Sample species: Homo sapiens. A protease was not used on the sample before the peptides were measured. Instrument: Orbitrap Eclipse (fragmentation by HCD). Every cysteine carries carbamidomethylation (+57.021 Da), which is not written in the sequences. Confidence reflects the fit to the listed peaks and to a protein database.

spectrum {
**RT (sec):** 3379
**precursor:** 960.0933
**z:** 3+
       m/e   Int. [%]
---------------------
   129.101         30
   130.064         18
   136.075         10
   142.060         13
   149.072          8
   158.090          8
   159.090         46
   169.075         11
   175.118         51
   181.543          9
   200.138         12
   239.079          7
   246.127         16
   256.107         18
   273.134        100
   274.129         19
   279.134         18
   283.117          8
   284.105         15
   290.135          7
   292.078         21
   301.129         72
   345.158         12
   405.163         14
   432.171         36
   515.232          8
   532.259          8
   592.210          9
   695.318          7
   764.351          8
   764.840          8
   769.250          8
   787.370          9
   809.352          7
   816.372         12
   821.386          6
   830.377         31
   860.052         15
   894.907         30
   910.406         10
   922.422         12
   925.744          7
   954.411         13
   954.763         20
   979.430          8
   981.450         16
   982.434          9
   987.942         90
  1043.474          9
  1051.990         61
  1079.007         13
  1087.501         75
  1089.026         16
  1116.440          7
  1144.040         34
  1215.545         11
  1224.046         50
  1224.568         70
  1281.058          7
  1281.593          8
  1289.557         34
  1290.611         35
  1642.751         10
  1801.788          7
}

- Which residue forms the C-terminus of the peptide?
  Arginine (R)

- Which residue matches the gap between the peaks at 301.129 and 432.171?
  The observed gap, 131.042, agrees with the residue mass of methionine (M), 131.040.

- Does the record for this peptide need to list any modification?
  Nope.

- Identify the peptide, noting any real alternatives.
  NWMCLAKWESGYNTRATNYNAGDR, near certain

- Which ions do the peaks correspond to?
  imm(Y) at 136.075, y1-NH3 at 158.090, imm(W) at 159.090, y1 at 175.118, internal AK at 200.138, a2 at 273.134, b2-H2O at 283.117, b2-NH3 at 284.105, internal MC at 292.078, b2 at 301.129, internal CLA at 345.158, internal MCL at 405.163, b3 at 432.171, b4 at 592.210, y6 at 695.318, y7 at 809.352, y21^3+ at 816.372, y15-H2O^2+ at 821.386, y15^2+ at 830.377, y22^3+ at 860.052, y16^2+ at 894.907, y8 at 910.406, precursor-NH3^3+ at 954.411, y17-NH3^2+ at 979.430, y9 at 981.450, y17^2+ at 987.942, y18-NH3^2+ at 1043.474, y18^2+ at 1051.990, y19-NH3^2+ at 1079.007, y19^2+ at 1087.501, y20^2+ at 1144.040, y21-NH3^2+ at 1215.545, y21^2+ at 1224.046, y22-NH3^2+ at 1281.058, y22^2+ at 1289.557, y15-NH3 at 1642.751